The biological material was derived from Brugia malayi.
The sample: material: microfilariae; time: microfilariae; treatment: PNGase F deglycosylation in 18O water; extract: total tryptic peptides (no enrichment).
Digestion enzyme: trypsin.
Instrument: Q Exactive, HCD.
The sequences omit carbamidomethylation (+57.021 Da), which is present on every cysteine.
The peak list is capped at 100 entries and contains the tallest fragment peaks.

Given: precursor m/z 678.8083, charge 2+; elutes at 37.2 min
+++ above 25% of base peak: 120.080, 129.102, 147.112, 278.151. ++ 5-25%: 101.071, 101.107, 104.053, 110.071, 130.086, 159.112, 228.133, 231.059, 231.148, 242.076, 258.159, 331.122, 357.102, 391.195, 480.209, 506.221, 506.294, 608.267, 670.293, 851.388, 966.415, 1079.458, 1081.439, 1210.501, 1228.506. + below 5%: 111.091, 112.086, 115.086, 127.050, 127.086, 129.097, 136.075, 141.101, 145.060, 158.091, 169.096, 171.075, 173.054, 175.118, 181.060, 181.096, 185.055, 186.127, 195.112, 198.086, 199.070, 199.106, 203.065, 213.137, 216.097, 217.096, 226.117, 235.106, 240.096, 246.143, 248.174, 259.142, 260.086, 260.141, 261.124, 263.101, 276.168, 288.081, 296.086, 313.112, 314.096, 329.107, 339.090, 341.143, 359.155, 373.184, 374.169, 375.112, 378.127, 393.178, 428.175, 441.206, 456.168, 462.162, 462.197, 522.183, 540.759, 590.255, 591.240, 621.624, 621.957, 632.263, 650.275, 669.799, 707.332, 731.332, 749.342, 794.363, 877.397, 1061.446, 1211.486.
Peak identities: 129.10 y1-H2O, 278.15 y2, 147.11 y1, 120.08 immonium F, 130.09 y1-NH3, 851.39 y8, 1081.44 y10, 1228.51 y11, 1079.46 b10, 104.05 immonium M, 480.21 y4, 670.29 precursor-NH3^2+, 506.22 b4, 391.20 b3, 231.06 int. DD, 101.07 immonium Q, 331.12 int. QSD, 608.27 y5, 966.42 y9, 101.11 a1, 258.16 b2-H2O, 242.08 int. DGS-H2O, 1210.50 b11, 228.13 int. VQ, 591.24 y5-NH3, 288.08 int. DDG, 393.18 y3, 669.80 precursor-H2O^2+, 276.17 b2, 203.07 int. SD, 590.26 y5-H2O, 375.11 int. DDGS, 260.14 y2-H2O, 260.09 int. DGS, 313.11 int. QSD-H2O, 749.34 b7, 1211.49 y11-NH3, 263.10 int. FD, 198.09 int. QS-H2O, 248.17 a2, 185.06 int. SD-H2O, 877.40 b8, 373.18 b3-H2O, 650.28 b6, 707.33 y6, 216.10 int. QS, 259.14 b2-NH3, 794.36 y7, 1061.45 b10-H2O, 173.05 int. DG, 632.26 b6-H2O, 462.20 y4-H2O, 235.11 int. FD-CO, 462.16 int. QSDM, 127.05 int. GS-H2O, 731.33 b7-H2O, 378.13 int. FDD, 261.12 y2-NH3, 374.17 b3-NH3, 145.06 int. GS, 359.16 int. DGSV
Suggested sequence: KFDDGSVQSDMK
Match probability: 99%
PTMs: none
Chemical formula: C56H89N15O22S
Mass error: -0.5 ppm
Share of listed intensity explained: 79%
Measured neutral mass: 1355.602 Da